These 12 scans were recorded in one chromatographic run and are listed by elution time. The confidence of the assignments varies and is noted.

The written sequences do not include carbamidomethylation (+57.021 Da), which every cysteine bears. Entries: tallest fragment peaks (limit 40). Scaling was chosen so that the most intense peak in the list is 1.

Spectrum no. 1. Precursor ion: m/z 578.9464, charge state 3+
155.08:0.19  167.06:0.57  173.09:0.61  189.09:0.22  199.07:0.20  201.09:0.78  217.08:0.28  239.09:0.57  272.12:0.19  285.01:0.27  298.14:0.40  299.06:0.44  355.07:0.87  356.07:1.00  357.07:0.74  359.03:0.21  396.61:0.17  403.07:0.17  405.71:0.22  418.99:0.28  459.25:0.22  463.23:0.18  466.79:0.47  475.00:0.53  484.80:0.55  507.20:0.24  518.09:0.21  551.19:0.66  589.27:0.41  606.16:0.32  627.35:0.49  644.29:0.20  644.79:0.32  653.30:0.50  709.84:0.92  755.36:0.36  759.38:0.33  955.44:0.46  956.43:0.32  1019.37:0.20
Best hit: DTVIQHDDTYRQSR isolated at M+1 (confidence 0.90)
Elemental formula: C71H112N24O27 | Monoisotopic mass: 1732.8129 Da | Explained intensity: 26% | Neutral mass: 1733.817 Da (M+1 peak)
Fragment matches: 405.71 is y(6)(2+), 463.23 is y(7)(2+), 589.27 is y(9)(2+), 653.30 is y(10)(2+), 709.84 is y(11)(2+), 759.38 is y(12)(2+), 217.08 is b(2), 644.29 is y(10)-H2O(2+), 644.79 is y(10)-NH3(2+), 199.07 is b(2)-H2O, 298.14 is b(3)-H2O, 189.09 is a(2)

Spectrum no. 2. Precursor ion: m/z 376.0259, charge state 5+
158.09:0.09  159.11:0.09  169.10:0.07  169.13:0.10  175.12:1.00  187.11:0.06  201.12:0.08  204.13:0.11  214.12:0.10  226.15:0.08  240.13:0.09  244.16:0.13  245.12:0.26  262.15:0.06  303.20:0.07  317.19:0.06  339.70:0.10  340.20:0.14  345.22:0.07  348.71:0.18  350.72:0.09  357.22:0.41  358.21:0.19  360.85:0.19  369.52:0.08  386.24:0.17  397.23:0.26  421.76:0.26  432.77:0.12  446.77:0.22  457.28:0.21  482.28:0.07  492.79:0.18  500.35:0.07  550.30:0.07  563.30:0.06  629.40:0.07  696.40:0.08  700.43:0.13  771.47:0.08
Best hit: no peptide assigned
Neutral mass: 1875.093 Da

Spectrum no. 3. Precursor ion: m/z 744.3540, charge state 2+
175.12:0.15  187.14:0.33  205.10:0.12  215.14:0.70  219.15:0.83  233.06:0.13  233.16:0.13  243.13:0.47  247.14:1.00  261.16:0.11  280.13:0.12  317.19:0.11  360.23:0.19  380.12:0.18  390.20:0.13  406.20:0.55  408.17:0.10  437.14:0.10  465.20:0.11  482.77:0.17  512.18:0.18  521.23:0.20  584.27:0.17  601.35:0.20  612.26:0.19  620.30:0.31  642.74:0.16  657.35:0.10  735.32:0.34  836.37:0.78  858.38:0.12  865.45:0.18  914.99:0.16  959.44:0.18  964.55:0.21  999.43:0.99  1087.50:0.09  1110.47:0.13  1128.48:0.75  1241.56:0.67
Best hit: VFLEYTDVDGSSR (confidence 0.75)
Neutral mass: 1486.693 Da
Fragment matches: 175.12 is y(1), 406.20 is y(4), 521.23 is y(5), 620.30 is y(6), 735.32 is y(7), 836.37 is y(8), 999.43 is y(9), 1128.48 is y(10), 1241.56 is y(11), 247.14 is b(2), 360.23 is b(3), 1110.47 is y(10)-H2O, 219.15 is a(2), 215.14 is internal-LE-CO, 233.16 is internal-FL-CO, 243.13 is internal-LE, 261.16 is internal-FL, 390.20 is internal-FLE

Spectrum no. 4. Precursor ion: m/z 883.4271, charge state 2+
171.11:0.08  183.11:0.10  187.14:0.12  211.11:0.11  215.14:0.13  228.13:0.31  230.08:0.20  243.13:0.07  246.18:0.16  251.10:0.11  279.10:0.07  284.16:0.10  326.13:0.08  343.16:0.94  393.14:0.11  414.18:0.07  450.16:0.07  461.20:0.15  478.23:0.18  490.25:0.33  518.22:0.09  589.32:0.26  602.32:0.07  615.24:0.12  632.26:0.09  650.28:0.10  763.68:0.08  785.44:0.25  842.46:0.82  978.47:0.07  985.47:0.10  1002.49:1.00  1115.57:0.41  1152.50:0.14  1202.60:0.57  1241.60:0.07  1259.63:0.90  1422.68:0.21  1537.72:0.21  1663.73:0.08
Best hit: INDYGSLCGPVVDEVK isolated at M+1 (confidence 0.99)
Elemental formula: C76H121N19O27S | Monoisotopic mass: 1763.8400 Da | Explained intensity: 82% | Neutral mass: 1764.840 Da (M+1 peak)
Fragment matches: 246.18 is y(2), 490.25 is y(4), 589.32 is y(5), 785.44 is y(7), 842.46 is y(8), 1002.49 is y(9), 1115.57 is y(10), 1202.60 is y(11), 1259.63 is y(12), 1422.68 is y(13), 1537.72 is y(14), 228.13 is b(2), 343.16 is b(3), 650.28 is b(6), 985.47 is y(9)-NH3, 211.11 is b(2)-NH3, 326.13 is b(3)-NH3, 632.26 is b(6)-H2O, 230.08 is internal-ND, 251.10 is internal-DY-CO, 279.10 is internal-DY, 393.14 is internal-NDY, 414.18 is internal-CGPV, 450.16 is internal-NDYG

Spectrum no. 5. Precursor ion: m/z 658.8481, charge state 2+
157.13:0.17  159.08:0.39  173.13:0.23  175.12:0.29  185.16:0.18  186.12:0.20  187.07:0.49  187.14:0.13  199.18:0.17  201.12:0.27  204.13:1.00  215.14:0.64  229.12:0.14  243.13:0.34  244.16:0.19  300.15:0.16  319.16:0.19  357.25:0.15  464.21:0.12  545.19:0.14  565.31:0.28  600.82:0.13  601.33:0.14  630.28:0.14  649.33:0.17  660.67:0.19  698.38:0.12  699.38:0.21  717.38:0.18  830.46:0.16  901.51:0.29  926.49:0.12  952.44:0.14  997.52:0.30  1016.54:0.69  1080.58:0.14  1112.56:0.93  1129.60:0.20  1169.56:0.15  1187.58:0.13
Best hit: DALDAIRELDGK isolated at M+1 (confidence 0.99)
Elemental formula: C55H94N16O21 | Monoisotopic mass: 1314.6779 Da | Explained intensity: 72% | Neutral mass: 1315.682 Da (M+1 peak)
Fragment matches: 204.13 is y(2), 319.16 is y(3), 717.38 is y(6), 830.46 is y(7), 901.51 is y(8), 1016.54 is y(9), 1129.60 is y(10), 565.31 is y(10)(2+), 600.82 is y(11)(2+), 187.07 is b(2), 300.15 is b(3), 997.52 is b(9), 1112.56 is b(10), 1169.56 is b(11), 186.12 is y(2)-H2O, 699.38 is y(6)-H2O, 159.08 is a(2), 649.33 is precursor-H2O(2+), 201.12 is internal-LD-CO, 215.14 is internal-EL-CO, 229.12 is internal-LD, 243.13 is internal-EL

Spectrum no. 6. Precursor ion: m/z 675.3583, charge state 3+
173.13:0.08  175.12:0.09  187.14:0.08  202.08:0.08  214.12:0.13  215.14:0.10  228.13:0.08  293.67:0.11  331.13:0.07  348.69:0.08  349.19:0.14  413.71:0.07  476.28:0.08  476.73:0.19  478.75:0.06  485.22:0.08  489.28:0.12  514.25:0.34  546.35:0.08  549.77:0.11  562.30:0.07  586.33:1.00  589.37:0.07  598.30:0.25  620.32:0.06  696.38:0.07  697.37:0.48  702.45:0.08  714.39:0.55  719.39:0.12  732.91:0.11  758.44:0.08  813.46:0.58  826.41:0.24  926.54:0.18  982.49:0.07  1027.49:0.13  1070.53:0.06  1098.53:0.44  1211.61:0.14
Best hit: VNLDKEFESMQLLSNKK isolated at M+1 (confidence 0.85)
Elemental formula: C88H147N23O29S | Monoisotopic mass: 2022.0456 Da | Explained intensity: 5% | Neutral mass: 2023.053 Da (M+1 peak)
Fragment matches: 476.28 is y(4), 589.37 is y(5), 702.45 is y(6), 214.12 is b(2)

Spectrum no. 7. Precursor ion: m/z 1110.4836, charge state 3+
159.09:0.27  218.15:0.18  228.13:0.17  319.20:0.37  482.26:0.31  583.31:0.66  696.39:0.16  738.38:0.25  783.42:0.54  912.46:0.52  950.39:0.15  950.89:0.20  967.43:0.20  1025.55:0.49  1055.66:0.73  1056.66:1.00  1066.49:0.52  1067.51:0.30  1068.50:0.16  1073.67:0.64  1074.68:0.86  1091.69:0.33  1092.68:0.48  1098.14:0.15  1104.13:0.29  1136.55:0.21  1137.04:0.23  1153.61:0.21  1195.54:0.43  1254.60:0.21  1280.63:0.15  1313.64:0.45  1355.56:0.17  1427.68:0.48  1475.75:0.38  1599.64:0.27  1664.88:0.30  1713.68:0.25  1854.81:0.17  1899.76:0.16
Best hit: SGEVYRGSMVECEDNWNCQLESITYTAK isolated at M+3 (confidence 0.95)
Elemental formula: C139H212N38O51S3 | Monoisotopic mass: 3325.4326 Da | Explained intensity: 50% | Neutral mass: 3328.429 Da (M+3 peak)
Fragment matches: 218.15 is y(2), 319.20 is y(3), 482.26 is y(4), 583.31 is y(5), 696.39 is y(6), 783.42 is y(7), 912.46 is y(8), 1025.55 is y(9), 1153.61 is y(10), 1313.64 is y(11), 1427.68 is y(12), 967.43 is b(9), 1066.49 is b(10), 1195.54 is b(11), 1355.56 is b(12), 1599.64 is b(14), 1713.68 is b(15), 1899.76 is b(16), 950.39 is b(16)(2+), 159.09 is imm(W), 950.89 is b(16)(2+) isotope

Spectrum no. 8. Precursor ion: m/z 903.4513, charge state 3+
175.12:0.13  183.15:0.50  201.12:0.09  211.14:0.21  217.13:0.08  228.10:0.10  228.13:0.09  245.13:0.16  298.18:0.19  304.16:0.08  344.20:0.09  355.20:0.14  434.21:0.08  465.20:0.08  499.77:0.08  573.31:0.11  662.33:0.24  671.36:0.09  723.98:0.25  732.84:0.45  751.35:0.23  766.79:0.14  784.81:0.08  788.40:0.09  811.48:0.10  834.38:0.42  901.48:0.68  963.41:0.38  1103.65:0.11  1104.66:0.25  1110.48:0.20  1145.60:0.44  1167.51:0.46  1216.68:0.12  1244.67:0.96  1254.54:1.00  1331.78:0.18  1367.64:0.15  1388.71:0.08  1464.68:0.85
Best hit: not identified
Neutral mass: 2707.332 Da

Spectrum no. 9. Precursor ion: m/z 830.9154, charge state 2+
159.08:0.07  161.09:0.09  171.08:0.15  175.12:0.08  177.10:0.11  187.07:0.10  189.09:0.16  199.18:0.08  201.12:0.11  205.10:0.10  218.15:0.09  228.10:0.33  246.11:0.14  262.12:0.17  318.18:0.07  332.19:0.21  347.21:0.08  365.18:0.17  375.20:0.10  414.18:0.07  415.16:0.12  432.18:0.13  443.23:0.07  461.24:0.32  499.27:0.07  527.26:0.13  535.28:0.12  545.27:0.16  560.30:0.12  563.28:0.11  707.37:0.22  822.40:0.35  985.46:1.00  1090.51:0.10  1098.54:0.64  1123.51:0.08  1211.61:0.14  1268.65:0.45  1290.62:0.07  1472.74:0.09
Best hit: STGFGLIYDFVENAK (confidence 0.75)
Neutral mass: 1659.816 Da
Fragment matches: 218.15 is y(2), 332.19 is y(3), 461.24 is y(4), 560.30 is y(5), 707.37 is y(6), 822.40 is y(7), 985.46 is y(8), 1098.54 is y(9), 1211.61 is y(10), 1268.65 is y(11), 1472.74 is y(13), 189.09 is b(2), 246.11 is b(3), 563.28 is b(6), 201.12 is y(2)-NH3, 443.23 is y(4)-H2O, 171.08 is b(2)-H2O, 228.10 is b(3)-H2O, 432.18 is b(5)-H2O, 545.27 is b(6)-H2O, 161.09 is a(2), 535.28 is a(6), 159.08 is internal-TG, 177.10 is internal-GF-CO, 205.10 is internal-GF, 262.12 is internal-GFG, 318.18 is internal-FGL, 375.20 is internal-GFGL

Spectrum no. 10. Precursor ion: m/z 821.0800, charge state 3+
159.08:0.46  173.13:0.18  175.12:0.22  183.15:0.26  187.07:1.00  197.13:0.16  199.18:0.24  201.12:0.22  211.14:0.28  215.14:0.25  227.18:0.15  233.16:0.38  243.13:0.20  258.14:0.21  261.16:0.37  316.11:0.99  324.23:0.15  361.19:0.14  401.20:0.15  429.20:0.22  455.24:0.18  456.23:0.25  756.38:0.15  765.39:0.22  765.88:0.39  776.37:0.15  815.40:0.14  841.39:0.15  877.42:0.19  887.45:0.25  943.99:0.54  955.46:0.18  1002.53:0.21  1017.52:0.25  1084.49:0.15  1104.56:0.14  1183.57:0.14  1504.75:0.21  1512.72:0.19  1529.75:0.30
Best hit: GEELFTGVVPILVELDGDVNGHK with an aluminium ion in place of three protons (+23.958 Da); the site is not settled (confidence 0.40)
Neutral mass: 2460.218 Da
Fragment matches: 455.24 is y(4), 841.39 is y(8), 1529.75 is y(14), 765.39 is y(14)(2+), 187.07 is b(2), 316.11 is b(3), 429.20 is b(4), 1512.72 is y(14)-NH3, 756.38 is y(14)-H2O(2+), 159.08 is a(2), 401.20 is a(4), 815.40 is precursor-NH3(3+), 258.14 is internal-TGV, 324.23 is internal-PIL, 765.88 is y(14)(2+) isotope

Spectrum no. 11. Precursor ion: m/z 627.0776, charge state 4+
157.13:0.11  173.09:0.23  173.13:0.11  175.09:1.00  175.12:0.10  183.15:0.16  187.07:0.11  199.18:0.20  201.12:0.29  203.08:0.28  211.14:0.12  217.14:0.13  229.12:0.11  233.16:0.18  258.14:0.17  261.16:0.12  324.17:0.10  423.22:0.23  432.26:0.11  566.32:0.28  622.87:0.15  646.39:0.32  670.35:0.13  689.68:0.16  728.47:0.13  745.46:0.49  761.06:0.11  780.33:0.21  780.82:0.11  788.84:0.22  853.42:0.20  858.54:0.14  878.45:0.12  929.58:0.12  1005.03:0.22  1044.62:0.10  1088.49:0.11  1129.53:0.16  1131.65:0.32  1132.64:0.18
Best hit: TASVHPPYFEMISDAIVTLKER isolated at M+1 (confidence 0.99)
Elemental formula: C113H178N28O34S | Monoisotopic mass: 2503.2781 Da | Explained intensity: 43% | Neutral mass: 2504.281 Da (M+1 peak)
Fragment matches: 175.12 is y(1), 432.26 is y(3), 646.39 is y(5), 745.46 is y(6), 858.54 is y(7), 929.58 is y(8), 1044.62 is y(9), 1131.65 is y(10), 566.32 is y(10)(2+), 622.87 is y(11)(2+), 1005.03 is y(17)(2+), 670.35 is y(17)(3+), 173.09 is b(2), 853.42 is b(8), 1129.53 is b(10), 258.14 is internal-ASV, 324.17 is internal-SVH

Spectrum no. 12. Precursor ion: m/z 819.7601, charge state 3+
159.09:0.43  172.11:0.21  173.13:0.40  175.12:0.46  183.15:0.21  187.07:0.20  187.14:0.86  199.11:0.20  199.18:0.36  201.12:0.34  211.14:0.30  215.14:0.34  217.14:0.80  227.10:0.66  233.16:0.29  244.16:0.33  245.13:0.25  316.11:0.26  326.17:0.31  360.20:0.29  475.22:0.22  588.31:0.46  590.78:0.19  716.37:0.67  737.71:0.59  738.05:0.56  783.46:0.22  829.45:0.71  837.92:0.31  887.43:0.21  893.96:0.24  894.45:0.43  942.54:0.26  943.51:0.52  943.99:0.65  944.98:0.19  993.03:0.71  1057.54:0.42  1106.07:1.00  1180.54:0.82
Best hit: MLPEVVLLRDIEDDEAEELVK isolated at M+2 (confidence 0.90)
Elemental formula: C107H179N25O38S | Monoisotopic mass: 2454.2564 Da | Explained intensity: 24% | Neutral mass: 2456.258 Da (M+2 peak)
Fragment matches: 893.96 is y(15)(2+), 993.03 is y(17)(2+), 1057.54 is y(18)(2+), 1106.07 is y(19)(2+), 245.13 is b(2), 217.14 is a(2), 316.11 is internal-DEA, 326.17 is internal-PEV

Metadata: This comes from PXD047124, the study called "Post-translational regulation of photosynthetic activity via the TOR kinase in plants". Organism(s): Nicotiana benthamiana. The study asks how TOR kinase regulates the chloroplast ppGpp synthase RSH3. Proteomic runs in Nicotiana benthamiana leaves test proximity labelling of proteins by TurboID-LST8 against a TurboID-YFP control (with or without co-expressed RSH3-GFP, 30 min or 2 h biotin). They also map phosphosites on immunoprecipitated RSH3 N-terminal region-GFP after TOR inhibition with AZD-8055 or a mock control. Experimental condition: material: leaf; treatment: AZD-8055 (TOR inhibitor); dose: 10 µM. The protein sample was treated with trypsin for digestion. The instrument was Q Exactive, and the fragmentation method was HCD.